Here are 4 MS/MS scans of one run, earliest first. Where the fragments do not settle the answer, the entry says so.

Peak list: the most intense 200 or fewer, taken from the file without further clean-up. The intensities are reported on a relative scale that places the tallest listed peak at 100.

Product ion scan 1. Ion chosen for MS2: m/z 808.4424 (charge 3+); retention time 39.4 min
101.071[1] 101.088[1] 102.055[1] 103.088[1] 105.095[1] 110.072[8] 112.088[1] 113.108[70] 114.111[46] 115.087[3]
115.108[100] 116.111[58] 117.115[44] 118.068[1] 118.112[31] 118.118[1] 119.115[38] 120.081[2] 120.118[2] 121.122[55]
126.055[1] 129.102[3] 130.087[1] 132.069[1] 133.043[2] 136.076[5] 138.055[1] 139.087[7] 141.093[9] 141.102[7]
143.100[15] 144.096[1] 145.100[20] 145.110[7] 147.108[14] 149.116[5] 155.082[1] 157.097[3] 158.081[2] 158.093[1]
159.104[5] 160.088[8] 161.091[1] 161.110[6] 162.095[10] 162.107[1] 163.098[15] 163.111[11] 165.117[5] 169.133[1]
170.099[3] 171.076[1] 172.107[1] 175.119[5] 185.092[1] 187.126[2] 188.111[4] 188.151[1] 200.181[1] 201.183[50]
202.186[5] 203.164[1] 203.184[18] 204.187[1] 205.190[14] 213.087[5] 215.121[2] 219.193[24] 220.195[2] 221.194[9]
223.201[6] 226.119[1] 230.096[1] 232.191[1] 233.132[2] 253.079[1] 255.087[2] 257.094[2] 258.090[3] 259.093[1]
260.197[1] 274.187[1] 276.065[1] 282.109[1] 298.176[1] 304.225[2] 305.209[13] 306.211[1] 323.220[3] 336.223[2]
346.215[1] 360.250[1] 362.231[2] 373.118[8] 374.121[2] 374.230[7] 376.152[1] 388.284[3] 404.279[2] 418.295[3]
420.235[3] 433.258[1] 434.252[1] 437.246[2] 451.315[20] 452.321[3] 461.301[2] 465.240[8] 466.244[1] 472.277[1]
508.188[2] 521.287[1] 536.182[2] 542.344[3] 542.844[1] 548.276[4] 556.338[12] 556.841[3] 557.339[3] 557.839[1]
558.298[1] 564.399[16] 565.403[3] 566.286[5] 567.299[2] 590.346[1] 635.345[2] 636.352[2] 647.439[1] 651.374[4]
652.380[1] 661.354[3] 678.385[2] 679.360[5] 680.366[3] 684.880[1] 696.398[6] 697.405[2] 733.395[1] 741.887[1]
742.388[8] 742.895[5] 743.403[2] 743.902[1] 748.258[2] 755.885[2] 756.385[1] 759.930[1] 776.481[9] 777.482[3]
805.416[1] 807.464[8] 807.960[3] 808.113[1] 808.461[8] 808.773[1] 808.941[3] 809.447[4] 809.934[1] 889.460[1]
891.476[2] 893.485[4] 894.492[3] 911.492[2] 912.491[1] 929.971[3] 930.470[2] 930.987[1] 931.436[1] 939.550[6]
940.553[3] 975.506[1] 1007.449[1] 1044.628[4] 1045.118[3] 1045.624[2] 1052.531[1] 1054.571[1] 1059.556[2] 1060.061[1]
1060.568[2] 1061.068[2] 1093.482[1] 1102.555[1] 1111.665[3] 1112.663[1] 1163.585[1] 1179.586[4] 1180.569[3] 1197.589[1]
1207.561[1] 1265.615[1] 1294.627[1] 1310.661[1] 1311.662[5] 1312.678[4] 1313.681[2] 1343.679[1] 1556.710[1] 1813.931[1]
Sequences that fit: {"(+304.21)-C(+57.02)TLK(+304.21)PC(+57.02)DYPDIK(+304.21) with an M+1 precursor": "confident, 99%"}
PTMs: an iTRAQ 8-plex tag on the N-terminus, carbamidomethylation on C1, an iTRAQ 8-plex tag on K4, carbamidomethylation on C6 and an iTRAQ 8-plex tag on K12 | Molecular formula: C86[13C]21H176N25[15N]3O30S2 | Theoretical neutral mass: 2421.3164 Da | Explained intensity: 56% | From protein: Complement factor H (CFH, P08603) | Neutral mass: 2422.305 Da (M+1 peak)
Assignments: 451.315 (y(1)); 564.399 (y(2)); 776.481 (y(4)); 939.550 (y(5)); 1054.571 (y(6)); 1311.662 (y(8)); 465.240 (b(1)); 566.286 (b(2)); 679.360 (b(3)); 1111.665 (b(4)); 556.338 (b(4)^2); 684.880 (b(6)^2); 742.388 (b(7)^2); 929.971 (b(10)^2); 274.187 (y(2)-NH3^2); 1197.589 (y(7)-NH3); 1294.627 (y(8)-NH3); 548.276 (b(2)-H2O); 661.354 (b(3)-H2O); 733.395 (b(7)-H2O^2); 437.246 (a(1)); 651.374 (a(3)); 808.113 (prec^3); 373.118 (int. PC(+57.02)D); 536.182 (int. PC(+57.02)DY); 647.439 (int. TLK(+304.21)); 748.258 (int. PC(+57.02)DYPD); 805.416 (int. K(+304.21)PC(+57.02)D); 133.043 (imm(C(cam))); 136.076 (imm(Y)); 305.209 (tag ion); 113.108 (reporter ion); 114.111 (reporter ion); 115.108 (reporter ion); 116.111 (reporter ion); 117.115 (reporter ion); 118.112 (reporter ion); 118.118 (reporter ion); 119.115 (reporter ion); 120.118 (reporter ion); 121.122 (reporter ion); 306.211 (tag ion+i); 374.121 (int. PC(+57.02)D+i); 452.321 (y(1)+i); 466.244 (b(1)+i); 556.841 (b(4)^2+i); 557.339 (b(4)^2+2i); 557.839 (b(4)^2+3i); 565.403 (y(2)+i); 652.380 (a(3)+i); 680.366 (b(3)+i); 742.895 (b(7)^2+i); 743.403 (b(7)^2+2i); 743.902 (b(7)^2+3i); 777.482 (y(4)+i); 930.470 (b(10)^2+i); 940.553 (y(5)+i); 1112.663 (b(4)+i)

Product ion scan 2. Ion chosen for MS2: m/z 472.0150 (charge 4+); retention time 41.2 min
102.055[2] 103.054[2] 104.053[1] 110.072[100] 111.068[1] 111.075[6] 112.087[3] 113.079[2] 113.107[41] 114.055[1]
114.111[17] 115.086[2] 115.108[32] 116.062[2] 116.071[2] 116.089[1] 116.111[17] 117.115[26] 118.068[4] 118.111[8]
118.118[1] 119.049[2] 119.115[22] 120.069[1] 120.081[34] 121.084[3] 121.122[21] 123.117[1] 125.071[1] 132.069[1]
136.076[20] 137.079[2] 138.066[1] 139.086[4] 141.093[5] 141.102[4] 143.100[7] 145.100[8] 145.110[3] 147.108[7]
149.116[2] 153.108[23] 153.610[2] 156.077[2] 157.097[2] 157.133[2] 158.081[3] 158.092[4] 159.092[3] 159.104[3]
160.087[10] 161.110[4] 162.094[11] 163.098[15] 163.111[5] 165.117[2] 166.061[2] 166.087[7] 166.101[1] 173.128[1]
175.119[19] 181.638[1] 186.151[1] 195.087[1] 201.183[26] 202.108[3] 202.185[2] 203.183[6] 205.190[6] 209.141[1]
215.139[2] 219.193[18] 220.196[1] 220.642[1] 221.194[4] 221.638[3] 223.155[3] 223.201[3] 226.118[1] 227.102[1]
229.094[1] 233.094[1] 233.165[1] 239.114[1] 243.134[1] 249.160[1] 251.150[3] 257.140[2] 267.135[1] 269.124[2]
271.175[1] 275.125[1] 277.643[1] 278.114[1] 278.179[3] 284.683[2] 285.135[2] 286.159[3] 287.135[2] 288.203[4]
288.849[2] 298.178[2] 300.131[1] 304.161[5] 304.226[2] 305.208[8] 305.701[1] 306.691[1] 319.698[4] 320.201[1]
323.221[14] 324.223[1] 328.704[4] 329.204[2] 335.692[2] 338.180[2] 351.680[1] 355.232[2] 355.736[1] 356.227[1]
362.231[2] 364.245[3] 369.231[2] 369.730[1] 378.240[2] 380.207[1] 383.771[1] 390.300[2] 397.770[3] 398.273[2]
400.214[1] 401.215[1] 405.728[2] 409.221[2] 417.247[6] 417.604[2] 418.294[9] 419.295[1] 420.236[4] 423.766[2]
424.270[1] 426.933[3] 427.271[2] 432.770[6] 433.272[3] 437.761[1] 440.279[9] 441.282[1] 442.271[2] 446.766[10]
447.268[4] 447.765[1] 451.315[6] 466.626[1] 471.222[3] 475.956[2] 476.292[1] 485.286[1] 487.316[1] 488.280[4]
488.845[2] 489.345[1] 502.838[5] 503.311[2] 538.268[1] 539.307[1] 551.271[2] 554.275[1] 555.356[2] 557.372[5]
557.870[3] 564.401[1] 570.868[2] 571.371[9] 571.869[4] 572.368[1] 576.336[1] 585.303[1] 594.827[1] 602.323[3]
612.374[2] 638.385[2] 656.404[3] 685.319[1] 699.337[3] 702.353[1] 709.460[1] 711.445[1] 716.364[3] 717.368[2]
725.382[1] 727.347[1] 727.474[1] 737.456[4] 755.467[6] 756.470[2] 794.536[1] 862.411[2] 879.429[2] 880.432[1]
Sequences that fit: {"(+304.21)-LHTVHLYNNALER with an M+1 precursor": "confident, 99%"}
PTMs: an iTRAQ 8-plex tag on the N-terminus | Molecular formula: C77[13C]7H134N25[15N]O23 | Theoretical neutral mass: 1883.0320 Da | Explained intensity: 51% | From protein: Podocan (PODN, Q7Z5L7) | Neutral mass: 1884.031 Da (M+1 peak)
Assignments: 175.119 (y(1)); 304.161 (y(2)); 417.247 (y(3)); 488.280 (y(4)); 602.323 (y(5)); 716.364 (y(6)); 879.429 (y(7)); 418.294 (b(1)); 555.356 (b(2)); 278.179 (b(2)^2); 656.404 (b(3)); 328.704 (b(3)^2); 755.467 (b(4)); 378.240 (b(4)^2); 446.766 (b(5)^2); 298.178 (b(5)^3); 503.311 (b(6)^2); 158.092 (y(1)-NH3); 287.135 (y(2)-NH3); 400.214 (y(3)-NH3); 585.303 (y(5)-NH3); 699.337 (y(6)-NH3); 862.411 (y(7)-NH3); 638.385 (b(3)-H2O); 319.698 (b(3)-H2O^2); 737.456 (b(4)-H2O); 369.231 (b(4)-H2O^2); 437.761 (b(5)-H2O^2); 725.382 (b(10)-H2O^2); 390.300 (a(1)); 727.474 (a(4)); 215.139 (int. LE-CO); 223.155 (int. HL-CO); 229.094 (int. NN); 239.114 (int. HT); 243.134 (int. LE); 251.150 (int. HL); 278.114 (int. YN); 300.131 (int. NNA); 338.180 (int. HTV); 102.055 (imm(E)); 110.072 (imm(H)); 112.087 (imm(R-NH3)); 136.076 (imm(Y)); 113.107 (reporter ion); 114.111 (reporter ion); 115.108 (reporter ion); 116.111 (reporter ion); 117.115 (reporter ion); 118.111 (reporter ion); 118.118 (reporter ion); 119.115 (reporter ion); 121.122 (reporter ion); 111.075 (imm(H)+i); 137.079 (imm(Y)+i); 320.201 (b(3)-H2O^2+i); 329.204 (b(3)^2+i); 369.730 (b(4)-H2O^2+i); 401.215 (y(3)-NH3+i); 419.295 (b(1)+i); 447.268 (b(5)^2+i); 447.765 (b(5)^2+2i); 717.368 (y(6)+i); 756.470 (b(4)+i); 880.432 (y(7)+i)

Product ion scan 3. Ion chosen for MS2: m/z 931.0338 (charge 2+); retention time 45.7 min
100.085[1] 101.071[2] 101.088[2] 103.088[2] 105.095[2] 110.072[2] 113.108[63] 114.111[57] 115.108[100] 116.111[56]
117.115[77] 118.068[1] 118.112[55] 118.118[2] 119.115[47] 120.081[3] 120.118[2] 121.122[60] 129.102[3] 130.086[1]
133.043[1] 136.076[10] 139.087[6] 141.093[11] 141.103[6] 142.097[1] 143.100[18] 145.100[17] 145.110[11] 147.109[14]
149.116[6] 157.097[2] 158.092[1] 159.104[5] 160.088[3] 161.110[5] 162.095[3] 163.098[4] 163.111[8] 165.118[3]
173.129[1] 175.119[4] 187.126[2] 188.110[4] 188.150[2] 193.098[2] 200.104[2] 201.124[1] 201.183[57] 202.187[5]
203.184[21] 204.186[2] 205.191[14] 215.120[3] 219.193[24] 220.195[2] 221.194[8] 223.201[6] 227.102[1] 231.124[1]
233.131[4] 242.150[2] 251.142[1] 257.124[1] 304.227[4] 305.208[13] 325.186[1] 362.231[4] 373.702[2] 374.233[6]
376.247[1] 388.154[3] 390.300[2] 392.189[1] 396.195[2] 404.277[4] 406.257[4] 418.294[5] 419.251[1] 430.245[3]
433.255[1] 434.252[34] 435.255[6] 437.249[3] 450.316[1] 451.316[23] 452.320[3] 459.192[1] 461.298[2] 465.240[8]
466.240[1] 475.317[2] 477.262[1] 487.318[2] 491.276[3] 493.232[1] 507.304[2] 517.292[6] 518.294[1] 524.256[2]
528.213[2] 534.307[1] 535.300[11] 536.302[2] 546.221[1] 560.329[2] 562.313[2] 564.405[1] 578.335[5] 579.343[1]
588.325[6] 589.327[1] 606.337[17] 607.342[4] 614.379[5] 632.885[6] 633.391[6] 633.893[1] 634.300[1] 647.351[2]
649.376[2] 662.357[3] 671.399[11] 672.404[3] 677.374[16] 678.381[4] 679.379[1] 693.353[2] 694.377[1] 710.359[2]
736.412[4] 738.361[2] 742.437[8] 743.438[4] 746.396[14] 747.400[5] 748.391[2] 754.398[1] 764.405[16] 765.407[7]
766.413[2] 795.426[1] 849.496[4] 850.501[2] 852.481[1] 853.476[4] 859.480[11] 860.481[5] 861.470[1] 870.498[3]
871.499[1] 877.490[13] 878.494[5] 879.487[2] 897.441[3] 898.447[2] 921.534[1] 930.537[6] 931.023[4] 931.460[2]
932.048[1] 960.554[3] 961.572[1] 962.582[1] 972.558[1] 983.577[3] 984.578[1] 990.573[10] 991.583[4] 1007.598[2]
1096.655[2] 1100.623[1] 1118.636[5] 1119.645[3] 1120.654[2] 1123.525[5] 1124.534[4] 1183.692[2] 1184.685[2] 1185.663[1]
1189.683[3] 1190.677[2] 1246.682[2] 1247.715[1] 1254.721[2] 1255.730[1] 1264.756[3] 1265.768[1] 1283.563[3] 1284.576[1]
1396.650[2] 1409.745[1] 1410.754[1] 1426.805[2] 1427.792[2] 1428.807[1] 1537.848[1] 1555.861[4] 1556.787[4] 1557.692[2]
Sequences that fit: {"(+304.21)-ETAASLLQAGYK(+304.21) with an M+1 precursor": "confident, 99%"}
PTMs: an iTRAQ 8-plex tag on the N-terminus and an iTRAQ 8-plex tag on K12 | Molecular formula: C69[13C]14H138N20[15N]2O25 | Theoretical neutral mass: 1859.0614 Da | Explained intensity: 64% | From protein: Prothrombin (F2, P00734) | Neutral mass: 1860.053 Da (M+1 peak)
Assignments: 451.316 (y(1)); 614.379 (y(2)); 671.399 (y(3)); 742.437 (y(4)); 870.498 (y(5)); 983.577 (y(6)); 1096.655 (y(7)); 1183.692 (y(8)); 1254.721 (y(9)); 1426.805 (y(11)); 434.252 (b(1)); 535.300 (b(2)); 606.337 (b(3)); 677.374 (b(4)); 764.405 (b(5)); 877.490 (b(6)); 990.573 (b(7)); 1118.636 (b(8)); 1246.682 (b(10)); 1409.745 (b(11)); 517.292 (b(2)-H2O); 588.325 (b(3)-H2O); 746.396 (b(5)-H2O); 859.480 (b(6)-H2O); 972.558 (b(7)-H2O); 1100.623 (b(8)-H2O); 406.257 (a(1)); 507.304 (a(2)); 649.376 (a(4)); 736.412 (a(5)); 849.496 (a(6)); 962.582 (a(7)); 921.534 (prec-H2O^2); 930.537 (prec^2); 257.124 (int. QAG); 101.071 (imm(Q)); 136.076 (imm(Y)); 305.208 (tag ion); 113.108 (reporter ion); 114.111 (reporter ion); 115.108 (reporter ion); 116.111 (reporter ion); 117.115 (reporter ion); 118.112 (reporter ion); 118.118 (reporter ion); 119.115 (reporter ion); 120.118 (reporter ion); 121.122 (reporter ion); 435.255 (b(1)+i); 452.320 (y(1)+i); 518.294 (b(2)-H2O+i); 536.302 (b(2)+i); 589.327 (b(3)-H2O+i); 607.342 (b(3)+i); 672.404 (y(3)+i); 678.381 (b(4)+i); 679.379 (b(4)+2i); 743.438 (y(4)+i); 747.400 (b(5)-H2O+i); 765.407 (b(5)+i); 766.413 (b(5)+2i); 850.501 (a(6)+i); 860.481 (b(6)-H2O+i); 871.499 (y(5)+i); 878.494 (b(6)+i); 984.578 (y(6)+i); 991.583 (b(7)+i); 1119.645 (b(8)+i); 1120.654 (b(8)+2i); 1255.730 (y(9)+i); 1410.754 (b(11)+i)

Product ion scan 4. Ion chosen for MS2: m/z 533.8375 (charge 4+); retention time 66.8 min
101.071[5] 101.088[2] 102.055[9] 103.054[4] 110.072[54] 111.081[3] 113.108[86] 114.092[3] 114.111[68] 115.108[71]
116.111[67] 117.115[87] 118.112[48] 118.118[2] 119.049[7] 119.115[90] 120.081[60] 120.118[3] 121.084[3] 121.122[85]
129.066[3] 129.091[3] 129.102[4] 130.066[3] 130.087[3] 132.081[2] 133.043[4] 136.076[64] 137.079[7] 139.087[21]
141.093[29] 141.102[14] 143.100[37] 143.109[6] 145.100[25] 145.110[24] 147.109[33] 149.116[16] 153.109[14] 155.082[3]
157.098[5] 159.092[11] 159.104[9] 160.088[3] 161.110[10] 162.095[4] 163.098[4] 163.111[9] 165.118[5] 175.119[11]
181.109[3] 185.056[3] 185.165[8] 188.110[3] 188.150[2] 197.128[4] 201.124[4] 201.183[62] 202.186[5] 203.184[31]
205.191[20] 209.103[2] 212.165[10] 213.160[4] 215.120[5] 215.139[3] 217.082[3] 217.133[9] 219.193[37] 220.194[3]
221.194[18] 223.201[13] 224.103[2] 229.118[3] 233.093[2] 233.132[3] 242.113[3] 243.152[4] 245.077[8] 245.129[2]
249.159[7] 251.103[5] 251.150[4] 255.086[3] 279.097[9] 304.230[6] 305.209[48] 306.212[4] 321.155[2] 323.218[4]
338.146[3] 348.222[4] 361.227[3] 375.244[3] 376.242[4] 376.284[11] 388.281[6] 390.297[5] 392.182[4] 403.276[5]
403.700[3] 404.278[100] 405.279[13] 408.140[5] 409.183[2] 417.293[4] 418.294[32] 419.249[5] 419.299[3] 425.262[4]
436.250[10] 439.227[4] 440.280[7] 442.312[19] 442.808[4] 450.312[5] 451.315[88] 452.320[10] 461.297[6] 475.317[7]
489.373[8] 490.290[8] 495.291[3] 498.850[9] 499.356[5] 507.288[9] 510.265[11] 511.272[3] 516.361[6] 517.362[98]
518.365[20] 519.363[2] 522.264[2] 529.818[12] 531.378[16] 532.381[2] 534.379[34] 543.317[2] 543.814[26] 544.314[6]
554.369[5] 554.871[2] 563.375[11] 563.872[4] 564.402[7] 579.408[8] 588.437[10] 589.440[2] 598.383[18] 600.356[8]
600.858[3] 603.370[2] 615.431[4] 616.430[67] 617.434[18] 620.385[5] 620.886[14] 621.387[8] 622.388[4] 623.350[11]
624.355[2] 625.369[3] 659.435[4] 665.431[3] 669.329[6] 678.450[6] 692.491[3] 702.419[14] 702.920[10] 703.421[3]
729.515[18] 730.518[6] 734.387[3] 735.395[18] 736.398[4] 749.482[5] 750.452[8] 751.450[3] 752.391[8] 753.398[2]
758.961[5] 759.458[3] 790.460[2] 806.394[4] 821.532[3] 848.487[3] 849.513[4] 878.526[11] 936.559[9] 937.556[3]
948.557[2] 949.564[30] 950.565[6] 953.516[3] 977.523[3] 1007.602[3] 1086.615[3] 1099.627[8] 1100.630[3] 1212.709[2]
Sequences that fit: {"(+304.21)-VLVLYDEIK(+304.21)K(+304.21)": "tentative, 50%", "(+304.21)-VLVLYDELK(+304.21)K(+304.21)": "tentative, 50%"}
The I/L forms fit the peaks equally well.
Neutral mass: 2131.321 Da
Assignments for the leading candidate: 451.315 (y(1)); 442.312 (y(2)^2); 498.850 (y(3)^2); 563.375 (y(4)^2); 620.886 (y(5)^2); 702.419 (y(6)^2); 758.961 (y(7)^2); 404.278 (b(1)); 517.362 (b(2)); 616.430 (b(3)); 729.515 (b(4)); 1007.602 (b(6)); 554.369 (y(4)-H2O^2); 750.452 (y(7)-NH3^2); 376.284 (a(1)); 489.373 (a(2)); 588.437 (a(3)); 392.182 (int. LYD); 408.140 (int. YDE); 790.460 (int. DEIK(+304.21)); 102.055 (imm(E)); 136.076 (imm(Y)); 305.209 (tag ion); 113.108 (reporter ion); 114.111 (reporter ion); 115.108 (reporter ion); 116.111 (reporter ion); 117.115 (reporter ion); 118.112 (reporter ion); 118.118 (reporter ion); 119.115 (reporter ion); 120.118 (reporter ion); 121.122 (reporter ion); 137.079 (imm(Y)+i); 306.212 (tag ion+i); 405.279 (b(1)+i); 452.320 (y(1)+i); 499.356 (y(3)^2+i); 518.365 (b(2)+i); 554.871 (y(4)-H2O^2+i); 563.872 (y(4)^2+i); 589.440 (a(3)+i); 617.434 (b(3)+i); 621.387 (y(5)^2+i); 702.920 (y(6)^2+i); 703.421 (y(6)^2+2i); 730.518 (b(4)+i); 759.458 (y(7)^2+i)

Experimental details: Sample organism: Homo sapiens. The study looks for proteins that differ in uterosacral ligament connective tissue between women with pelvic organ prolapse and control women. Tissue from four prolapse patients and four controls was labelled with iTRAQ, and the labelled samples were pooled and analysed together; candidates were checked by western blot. Experimental condition: material: uterosacral ligament connective tissue. enzyme=trypsin. Source instrument: Q Exactive.